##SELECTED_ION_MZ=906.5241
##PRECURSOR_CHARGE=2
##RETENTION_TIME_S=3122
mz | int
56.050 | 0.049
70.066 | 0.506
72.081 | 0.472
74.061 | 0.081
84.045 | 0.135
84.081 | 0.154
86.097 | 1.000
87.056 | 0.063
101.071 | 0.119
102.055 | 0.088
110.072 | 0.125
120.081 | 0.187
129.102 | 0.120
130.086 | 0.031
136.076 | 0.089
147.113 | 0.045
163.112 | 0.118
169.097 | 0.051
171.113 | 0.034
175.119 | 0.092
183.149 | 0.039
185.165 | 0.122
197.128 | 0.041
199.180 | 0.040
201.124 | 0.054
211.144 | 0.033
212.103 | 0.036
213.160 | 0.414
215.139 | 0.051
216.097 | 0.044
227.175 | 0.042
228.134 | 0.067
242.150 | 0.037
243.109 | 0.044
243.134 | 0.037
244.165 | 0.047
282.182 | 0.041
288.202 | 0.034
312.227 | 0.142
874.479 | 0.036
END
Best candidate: VLVLNQTGITWAEVLR
Match confidence: highly likely
Other possibilities: none close
Mods: none | Elemental formula: C83H138N22O23 | Theoretical neutral mass: 1811.0305 Da | Backbone bonds with an ion: 5 of 15 | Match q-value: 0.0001 | Protein: Tubulin-specific chaperone E (TBCE, Q15813) | Residues: 208-223 | Residues whose order the peaks leave open: V1-L2, L4-I9, T10-V14
Annotation: {"y1": 175.119, "y2": 288.202, "y7": 874.479, "b2": 213.160, "b3": 312.227, "a2": 185.165, "internal GI": 171.113, "internal IT-H2O": 197.128, "internal IT": 215.139, "internal LN": 228.134, "internal NQ": 243.109, "Imm-V": 72.081, "Imm-T": 74.061, "Imm-E-H2O": 84.045, "Imm-L/I": 86.097, "Imm-N": 87.056, "Imm-Q": 101.071, "Imm-E": 102.055}

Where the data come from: Taxon: Homo sapiens. Protein cleavage by trypsin. For these measurements the instrument was Q Exactive HF and fragmentation was done by HCD.